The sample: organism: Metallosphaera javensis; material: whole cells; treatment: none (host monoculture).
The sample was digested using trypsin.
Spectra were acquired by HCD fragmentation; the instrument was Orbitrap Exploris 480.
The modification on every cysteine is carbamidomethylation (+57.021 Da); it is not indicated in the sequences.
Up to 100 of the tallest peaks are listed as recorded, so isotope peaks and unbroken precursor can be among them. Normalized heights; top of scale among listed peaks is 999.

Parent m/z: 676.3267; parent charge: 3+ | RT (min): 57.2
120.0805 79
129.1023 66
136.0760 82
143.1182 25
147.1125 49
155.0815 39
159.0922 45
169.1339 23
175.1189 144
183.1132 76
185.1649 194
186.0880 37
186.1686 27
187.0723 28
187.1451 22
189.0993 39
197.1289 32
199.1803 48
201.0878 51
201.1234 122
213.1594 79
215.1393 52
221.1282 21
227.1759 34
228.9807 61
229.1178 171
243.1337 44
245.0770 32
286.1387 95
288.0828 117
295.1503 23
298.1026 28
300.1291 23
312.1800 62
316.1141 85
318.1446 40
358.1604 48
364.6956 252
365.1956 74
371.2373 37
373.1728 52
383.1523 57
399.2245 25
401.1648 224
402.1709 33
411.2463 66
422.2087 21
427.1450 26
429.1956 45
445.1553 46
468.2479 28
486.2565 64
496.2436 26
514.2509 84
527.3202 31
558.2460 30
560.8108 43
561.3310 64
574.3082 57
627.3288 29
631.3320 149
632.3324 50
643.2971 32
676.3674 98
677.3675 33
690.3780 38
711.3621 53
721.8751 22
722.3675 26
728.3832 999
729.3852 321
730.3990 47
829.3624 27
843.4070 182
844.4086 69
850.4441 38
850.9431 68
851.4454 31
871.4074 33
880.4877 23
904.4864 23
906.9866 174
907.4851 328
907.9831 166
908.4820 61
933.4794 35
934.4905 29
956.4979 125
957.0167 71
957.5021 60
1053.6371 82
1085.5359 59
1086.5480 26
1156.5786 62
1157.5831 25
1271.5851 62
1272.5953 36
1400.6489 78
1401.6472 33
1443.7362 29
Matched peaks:
* 175.1189 = y1 +R
* 312.1800 = y2 +H
* 411.2463 = y3 +V
* 574.3082 = y4 +Y
* 631.3320 = y5 +G
* 728.3832 = y6 +P
* 364.6956 = y6²⁺
* 843.4070 = y7 +D
* 422.2087 = y7²⁺
* 956.4979 = y8 +I
* 1085.5359 = y9 +E
* 1156.5786 = y10 +A
* 1271.5851 = y11 +D
* 1400.6489 = y12 +E
* 229.1178 = b2 +LN(+0.98)
* 286.1387 = b3 +G
* 401.1648 = b4 +D
* 514.2509 = b5 +I
* 627.3288 = b6 +I
* 871.4074 = b8 +ED
* 295.1503 = y2-NH3
* 711.3621 = y6-NH3
* 383.1523 = b4-H2O
* 496.2436 = b5-H2O
* 201.1234 = a2
* 373.1728 = a4
* 486.2565 = a5
* 155.0815 = PG internal
* 187.0723 = DA internal
* 199.1803 = II-CO internal
* 201.0878 = AE internal
* 215.1393 = IE-CO internal
* 227.1759 = II internal
* 243.1337 = IE internal
* 245.0770 = ED internal
* 288.0828 = N(+0.98)GD internal
* 298.1026 = EDA-H2O internal
* 316.1141 = EDA internal
* 318.1446 = PGY internal
* 358.1604 = IED internal
* 399.2245 = GDII internal
* 429.1956 = IEDA internal
* 445.1553 = EDAE internal
* 136.0760 = imm. Y
* 365.1956 = y6²⁺ 13C
* 402.1709 = b4 13C
* 632.3324 = y5 13C
* 729.3852 = y6 13C
* 844.4086 = y7 13C
* 957.5021 = y8 13C
* 1086.5480 = y9 13C
* 1157.5831 = y10 13C
* 1272.5953 = y11 13C
* 1401.6472 = y12 13C
Possible identities:
1. LN(+0.98)GDIIEDAEIDPGYVHR (very high)
Modified residues: deamidation on N2
Error: -3.0 ppm
Explained intensity: 65%
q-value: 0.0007
Precursor neutral mass: 2025.958 Da
Order not fixed by the main ion series: L1-N2